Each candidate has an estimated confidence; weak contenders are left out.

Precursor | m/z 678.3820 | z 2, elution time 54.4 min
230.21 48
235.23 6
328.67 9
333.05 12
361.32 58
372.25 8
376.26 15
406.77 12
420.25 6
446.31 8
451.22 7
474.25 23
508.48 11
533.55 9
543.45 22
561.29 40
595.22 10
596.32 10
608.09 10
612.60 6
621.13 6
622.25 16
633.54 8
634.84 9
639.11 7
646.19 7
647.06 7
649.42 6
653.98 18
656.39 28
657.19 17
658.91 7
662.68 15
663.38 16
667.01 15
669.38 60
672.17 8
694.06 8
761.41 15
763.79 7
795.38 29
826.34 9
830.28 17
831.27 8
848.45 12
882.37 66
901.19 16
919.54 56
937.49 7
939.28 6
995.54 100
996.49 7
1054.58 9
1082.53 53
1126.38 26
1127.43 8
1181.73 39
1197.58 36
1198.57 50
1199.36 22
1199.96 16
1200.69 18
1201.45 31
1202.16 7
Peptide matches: {"(+229.16)-MLSISSAYVR": "firm, 99%"}
Modified residues: a TMT 6/10/11-plex tag on the N-terminus | Mass error: +0.9 ppm | Intensity explained: 49% | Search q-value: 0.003 | Taxon: Mus musculus | Residues whose order the peaks leave open: I4-S5
Annotated peaks: b1+ = 361.32, y3-NH3+ = 420.25, a2+ = 446.31, b2+ = 474.25, b3+ = 561.29, y5+ = 595.22, b4-H2O+ = 656.39, parent-H2O++ = 669.38, b5+ = 761.41, y7+ = 795.38, b6+ = 848.45, y8+ = 882.37, b7+ = 919.54, y9+ = 995.54, y9+ isotope = 996.49, a8+ = 1054.58, b8+ = 1082.53, b9+ = 1181.73

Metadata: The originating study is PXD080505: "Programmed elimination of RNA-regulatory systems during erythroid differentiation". Organisms in this study: Homo sapiens and Mus musculus. The study asks how the CTLH (GID) ubiquitin ligase complex, directed by YPEL5, eliminates RNA-regulatory proteins during late erythropoiesis. These runs are the 12 basic reversed-phase fractions of one TMT-multiplexed proteomics experiment on sorted blood reticulocytes, apparently comparing mice deficient in UBE2H or MAEA (CTLH pathway components) with controls. Recorded for this sample: material: sorted blood reticulocytes; method: TMT multiplexed, SPS-MS3 with FAIMS; fraction: BPRP fraction 05. Digest: trypsin. Fragmentation technique: CID. Fragment masses are of low resolution, good to about 0.5 m/z.